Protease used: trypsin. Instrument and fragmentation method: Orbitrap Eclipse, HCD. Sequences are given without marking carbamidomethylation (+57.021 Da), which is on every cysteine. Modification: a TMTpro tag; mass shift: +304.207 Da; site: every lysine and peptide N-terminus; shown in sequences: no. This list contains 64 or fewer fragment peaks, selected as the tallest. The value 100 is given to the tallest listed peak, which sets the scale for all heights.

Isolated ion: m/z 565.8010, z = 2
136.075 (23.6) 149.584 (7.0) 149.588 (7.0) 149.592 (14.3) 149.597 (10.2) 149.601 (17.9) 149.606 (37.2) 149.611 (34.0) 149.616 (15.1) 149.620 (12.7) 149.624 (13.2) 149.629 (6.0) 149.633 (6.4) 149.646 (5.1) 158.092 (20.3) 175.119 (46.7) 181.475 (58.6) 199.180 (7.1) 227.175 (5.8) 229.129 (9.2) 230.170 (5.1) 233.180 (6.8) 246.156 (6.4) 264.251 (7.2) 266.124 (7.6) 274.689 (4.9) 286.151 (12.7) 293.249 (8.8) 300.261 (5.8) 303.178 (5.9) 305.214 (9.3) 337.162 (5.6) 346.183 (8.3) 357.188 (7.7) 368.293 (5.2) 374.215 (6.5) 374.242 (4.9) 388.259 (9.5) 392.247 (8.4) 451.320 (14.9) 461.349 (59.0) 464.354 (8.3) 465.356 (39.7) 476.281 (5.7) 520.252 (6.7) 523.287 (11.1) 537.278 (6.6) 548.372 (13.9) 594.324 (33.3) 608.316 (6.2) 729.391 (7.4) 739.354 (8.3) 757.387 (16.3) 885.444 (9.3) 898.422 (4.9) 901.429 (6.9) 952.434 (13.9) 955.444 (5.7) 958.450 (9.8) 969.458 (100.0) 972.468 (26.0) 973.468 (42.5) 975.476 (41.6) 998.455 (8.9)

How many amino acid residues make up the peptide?
The peptide has 8 residues.

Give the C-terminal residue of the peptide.
Arginine, R.

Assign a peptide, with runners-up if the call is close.
SMAYAGAR
Posterior probability: 99%

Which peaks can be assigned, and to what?
imm. Y	136.075
y1-17	158.092
y1	175.119
y2-17	229.129
y2	246.156
y3-17	286.151
y3	303.178
cleaved tag	305.214
y4-17	357.188
y4	374.215
b1	392.247
y5-17	520.252
b2	523.287
y5	537.278
b3	594.324
y6	608.316
a4	729.391
y7	739.354
b4	757.387
b6	885.444

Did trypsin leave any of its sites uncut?
No missed cleavages.